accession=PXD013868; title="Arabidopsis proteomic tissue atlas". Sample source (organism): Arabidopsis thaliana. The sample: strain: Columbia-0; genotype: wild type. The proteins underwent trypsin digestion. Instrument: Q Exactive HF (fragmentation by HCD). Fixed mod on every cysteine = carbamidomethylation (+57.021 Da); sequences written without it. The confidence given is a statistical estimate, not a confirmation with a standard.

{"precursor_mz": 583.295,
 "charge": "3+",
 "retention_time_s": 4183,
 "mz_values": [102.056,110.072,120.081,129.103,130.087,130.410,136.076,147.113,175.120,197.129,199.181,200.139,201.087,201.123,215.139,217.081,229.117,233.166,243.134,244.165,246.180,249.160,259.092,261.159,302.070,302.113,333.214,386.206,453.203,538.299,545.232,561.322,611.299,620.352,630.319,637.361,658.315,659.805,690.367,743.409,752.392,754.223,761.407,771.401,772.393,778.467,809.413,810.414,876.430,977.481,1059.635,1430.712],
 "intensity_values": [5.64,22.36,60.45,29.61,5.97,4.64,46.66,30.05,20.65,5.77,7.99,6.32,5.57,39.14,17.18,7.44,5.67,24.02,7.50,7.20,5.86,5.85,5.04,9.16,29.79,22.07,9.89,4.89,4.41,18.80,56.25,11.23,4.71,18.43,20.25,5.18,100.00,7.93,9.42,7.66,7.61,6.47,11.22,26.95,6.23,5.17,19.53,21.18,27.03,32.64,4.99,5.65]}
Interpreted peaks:
147.11 y(1)
246.18 y(2)
333.21 y(3)
561.32 y(5)
690.37 y(6)
761.41 y(7)
876.43 y(8)
977.48 y(9)
545.23 b(5)
658.32 b(6)
771.40 b(7)
386.21 b(7)++
129.10 y(1)-H2O
130.09 y(1)-NH3
630.32 a(6)
743.41 a(7)
102.06 imm. E
Possible peptides:
#1 RDDSALLTDAEIDSVK, 99%
Chemical formula: C72H122N20O30
Share of listed intensity explained: 44%
Bond coverage: 10 of 15
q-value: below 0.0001
Observed mass: 1746.863 Da
Order not fixed by the main ion series: R1-A5, I12-D13